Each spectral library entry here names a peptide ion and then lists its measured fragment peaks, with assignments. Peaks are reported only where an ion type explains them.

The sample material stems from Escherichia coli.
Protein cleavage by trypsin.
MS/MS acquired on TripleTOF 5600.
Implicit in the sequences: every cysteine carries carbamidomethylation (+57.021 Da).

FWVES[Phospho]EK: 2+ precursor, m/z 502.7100
BEGIN PEAKS
productMz = 671.270; int = 100; annotation = y5
productMz = 573.291; int = 98; annotation = y5-H3PO4
productMz = 334.154; int = 62; annotation = b2
productMz = 857.335; int = 32; annotation = y6
productMz = 759.378; int = 30; annotation = y6-H3PO4
productMz = 120.081; int = 27; annotation = imm F
productMz = 453.718; int = 25; annotation = prec-H3PO4²⁺
productMz = 474.225; int = 20; annotation = y4-H3PO4
productMz = 345.172; int = 12; annotation = y3-H3PO4
productMz = 443.160; int = 12; annotation = y3
productMz = 276.153; int = 10; annotation = y2
END PEAKS
ID confidence: 99%